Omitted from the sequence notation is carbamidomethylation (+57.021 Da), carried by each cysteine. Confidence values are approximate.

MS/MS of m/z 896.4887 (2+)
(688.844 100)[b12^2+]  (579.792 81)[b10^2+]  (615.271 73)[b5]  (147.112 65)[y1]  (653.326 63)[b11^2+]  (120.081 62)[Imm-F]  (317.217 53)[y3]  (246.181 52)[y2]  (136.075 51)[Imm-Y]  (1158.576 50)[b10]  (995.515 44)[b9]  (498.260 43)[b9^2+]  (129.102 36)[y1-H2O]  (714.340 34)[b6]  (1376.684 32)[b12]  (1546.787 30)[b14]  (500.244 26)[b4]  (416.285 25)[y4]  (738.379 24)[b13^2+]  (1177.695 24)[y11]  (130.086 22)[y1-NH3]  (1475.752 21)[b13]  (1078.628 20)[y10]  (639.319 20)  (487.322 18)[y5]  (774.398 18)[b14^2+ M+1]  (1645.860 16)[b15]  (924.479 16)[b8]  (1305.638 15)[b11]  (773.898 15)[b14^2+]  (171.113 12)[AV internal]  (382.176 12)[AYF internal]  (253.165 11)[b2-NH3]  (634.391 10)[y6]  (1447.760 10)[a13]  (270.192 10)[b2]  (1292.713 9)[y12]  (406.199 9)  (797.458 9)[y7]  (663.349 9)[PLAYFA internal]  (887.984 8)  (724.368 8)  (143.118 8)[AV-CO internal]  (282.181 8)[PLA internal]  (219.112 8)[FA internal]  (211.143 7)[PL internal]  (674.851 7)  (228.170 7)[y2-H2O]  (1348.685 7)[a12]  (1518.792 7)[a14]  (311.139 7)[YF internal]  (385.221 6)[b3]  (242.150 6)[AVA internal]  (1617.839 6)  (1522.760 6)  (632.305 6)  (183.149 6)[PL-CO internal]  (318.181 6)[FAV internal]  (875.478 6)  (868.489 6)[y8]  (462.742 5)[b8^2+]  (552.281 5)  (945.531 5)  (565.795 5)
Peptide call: IRDDDVPLAYFAVAVK
Est. probability: 99%
Modifications: none | Chemical formula: C83H130N20O24 | Calculated monoisotopic mass: 1790.9567 Da | Precursor error: +3.4 ppm | Share of listed intensity explained: 93% | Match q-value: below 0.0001 | Organism: Marchantia polymorpha | Observed mass: 1790.963 Da | Stretches of unproven order: I1-R2, P7-L8

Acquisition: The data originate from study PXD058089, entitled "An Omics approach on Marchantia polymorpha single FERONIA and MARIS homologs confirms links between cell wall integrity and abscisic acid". Taxonomy: Marchantia polymorpha. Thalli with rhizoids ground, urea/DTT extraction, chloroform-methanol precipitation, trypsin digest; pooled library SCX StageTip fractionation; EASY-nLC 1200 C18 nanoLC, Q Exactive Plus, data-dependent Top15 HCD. Conditions of this sample: run type: fraction series; material: thallus with rhizoids; pooled conditions: Tak-1, Tak-2, Mpfer-1, Mpmri-1; extract: strong cation exchange fractionation; fraction: SCX fraction 8. Digest: trypsin. The instrument was Q Exactive Plus, and the fragmentation method was HCD.